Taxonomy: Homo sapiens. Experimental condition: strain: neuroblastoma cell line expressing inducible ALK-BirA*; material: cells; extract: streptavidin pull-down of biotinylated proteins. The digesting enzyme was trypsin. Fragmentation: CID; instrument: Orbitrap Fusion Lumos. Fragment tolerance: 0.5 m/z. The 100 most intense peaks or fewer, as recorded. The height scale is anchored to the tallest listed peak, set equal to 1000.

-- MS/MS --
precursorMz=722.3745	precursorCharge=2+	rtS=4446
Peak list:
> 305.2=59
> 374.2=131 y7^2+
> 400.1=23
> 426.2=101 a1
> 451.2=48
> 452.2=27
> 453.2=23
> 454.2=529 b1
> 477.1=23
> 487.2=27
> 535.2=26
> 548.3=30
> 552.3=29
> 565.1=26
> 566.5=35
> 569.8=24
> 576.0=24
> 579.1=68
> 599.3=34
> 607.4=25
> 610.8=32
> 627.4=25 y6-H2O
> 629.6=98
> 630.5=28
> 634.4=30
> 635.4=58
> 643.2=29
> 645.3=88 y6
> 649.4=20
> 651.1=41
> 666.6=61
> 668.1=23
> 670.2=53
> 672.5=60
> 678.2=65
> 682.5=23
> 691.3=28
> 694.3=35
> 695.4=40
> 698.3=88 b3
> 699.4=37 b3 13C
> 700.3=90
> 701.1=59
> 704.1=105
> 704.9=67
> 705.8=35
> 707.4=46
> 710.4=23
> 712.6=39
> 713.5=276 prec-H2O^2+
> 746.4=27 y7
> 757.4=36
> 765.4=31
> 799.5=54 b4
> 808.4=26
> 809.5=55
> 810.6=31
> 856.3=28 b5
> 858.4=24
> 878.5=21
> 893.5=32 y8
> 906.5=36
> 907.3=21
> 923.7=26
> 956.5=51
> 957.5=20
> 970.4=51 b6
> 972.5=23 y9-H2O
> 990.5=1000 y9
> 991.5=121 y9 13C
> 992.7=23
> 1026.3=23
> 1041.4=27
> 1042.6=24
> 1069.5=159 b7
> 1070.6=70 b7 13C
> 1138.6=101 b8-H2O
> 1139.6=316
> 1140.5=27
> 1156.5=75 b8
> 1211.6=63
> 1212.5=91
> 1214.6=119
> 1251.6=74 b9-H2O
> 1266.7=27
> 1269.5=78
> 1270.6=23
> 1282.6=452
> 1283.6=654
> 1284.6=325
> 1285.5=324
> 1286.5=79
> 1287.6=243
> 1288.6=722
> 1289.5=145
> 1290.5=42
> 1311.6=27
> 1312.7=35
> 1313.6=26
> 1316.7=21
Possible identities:
- [TMTpro]-C[Methylthio]PFTGNVSIR [99%]
PTMs: a TMTpro tag on the N-terminus and methylthio (MMTS) blocking on C1; Matched intensity: 34%; Bonds covered: 8 of 9; Organism: Homo sapiens; Measured neutral mass: 1442.734 Da